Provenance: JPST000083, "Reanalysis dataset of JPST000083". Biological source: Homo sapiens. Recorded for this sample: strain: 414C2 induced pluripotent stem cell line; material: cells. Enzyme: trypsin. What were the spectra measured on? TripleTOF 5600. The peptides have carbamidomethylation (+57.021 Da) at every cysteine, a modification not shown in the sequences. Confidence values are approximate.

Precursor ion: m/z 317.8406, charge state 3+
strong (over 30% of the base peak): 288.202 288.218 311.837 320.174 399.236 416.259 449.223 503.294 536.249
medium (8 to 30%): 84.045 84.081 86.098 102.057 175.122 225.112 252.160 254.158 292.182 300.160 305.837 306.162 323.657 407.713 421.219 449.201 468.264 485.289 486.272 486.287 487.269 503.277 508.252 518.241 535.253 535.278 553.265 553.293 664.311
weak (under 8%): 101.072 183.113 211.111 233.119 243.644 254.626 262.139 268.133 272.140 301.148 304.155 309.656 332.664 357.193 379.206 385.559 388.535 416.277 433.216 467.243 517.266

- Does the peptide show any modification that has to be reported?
  The answer is no.

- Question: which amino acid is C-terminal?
  R, arginine.

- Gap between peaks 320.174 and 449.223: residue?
  The residue mass of glutamate (E) is 129.043, which matches the gap of 129.049.

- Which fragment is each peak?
  175.122 (y1); 288.202 (y2); 416.259 (y3); 503.294 (y4); 320.174 (b2); 449.223 (b3); 225.112 (b3²⁺); 536.249 (b4); 664.311 (b5); 332.664 (b5²⁺); 399.236 (y3-NH3); 485.289 (y4-H2O); 486.272 (y4-NH3); 518.241 (b4-H2O); 323.657 (b5-H2O²⁺); 292.182 (a2); 421.219 (a3); 508.252 (a4); 311.837 (parent-H2O³⁺); 84.045 (E-H2O immonium); 86.098 (L/I immonium); 101.072 (Q immonium); 102.057 (E immonium)

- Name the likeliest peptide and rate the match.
  1) RYESQLR | good

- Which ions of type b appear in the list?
  b2, b3, b4 and b5.

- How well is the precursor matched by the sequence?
  Computed m/z 317.8384, giving +6.9 ppm error.

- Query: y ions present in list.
  y1, y2, y3 and y4.

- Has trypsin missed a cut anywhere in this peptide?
  1 left uncut: after R1.